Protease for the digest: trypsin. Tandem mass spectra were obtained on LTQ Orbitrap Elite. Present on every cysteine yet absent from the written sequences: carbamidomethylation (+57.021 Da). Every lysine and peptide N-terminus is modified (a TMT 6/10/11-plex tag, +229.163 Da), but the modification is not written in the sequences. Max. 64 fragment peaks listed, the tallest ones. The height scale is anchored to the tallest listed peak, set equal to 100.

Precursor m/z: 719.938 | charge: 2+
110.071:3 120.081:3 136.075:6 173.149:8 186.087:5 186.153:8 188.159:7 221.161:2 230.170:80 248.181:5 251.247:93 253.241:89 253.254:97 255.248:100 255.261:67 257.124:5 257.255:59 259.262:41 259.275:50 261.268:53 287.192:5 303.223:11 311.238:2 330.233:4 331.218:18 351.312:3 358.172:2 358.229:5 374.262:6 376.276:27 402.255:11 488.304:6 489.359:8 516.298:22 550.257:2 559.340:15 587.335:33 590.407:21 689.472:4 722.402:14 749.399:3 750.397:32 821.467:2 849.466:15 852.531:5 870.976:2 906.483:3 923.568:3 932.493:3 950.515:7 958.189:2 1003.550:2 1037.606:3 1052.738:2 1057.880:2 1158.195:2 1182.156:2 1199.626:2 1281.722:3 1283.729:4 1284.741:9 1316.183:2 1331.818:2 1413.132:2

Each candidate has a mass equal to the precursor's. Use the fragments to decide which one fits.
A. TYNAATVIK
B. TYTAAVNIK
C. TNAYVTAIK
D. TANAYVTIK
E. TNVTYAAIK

Candidate D: TANAYVTIK. b and y ions that find a matching peak: 6 for A, 4 for B, 6 for C, 13 for D and 4 for E.

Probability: 99%
Fragment matches: immonium Y = 136.075; intact tag = 230.170; int. ANA = 257.124; a1+ = 303.223; b1+ = 331.218; a2+ = 374.262; y1+ = 376.276; b2+ = 402.255; a3+ = 488.304; y2+ = 489.359; b3+ = 516.298; a4+ = 559.340; b4+ = 587.335; y3+ = 590.407; y4+ = 689.472; a5+ = 722.402; b5+ = 750.397; a6+ = 821.467; b6+ = 849.466; y5+ = 852.531; y6+ = 923.568; b7+ = 950.515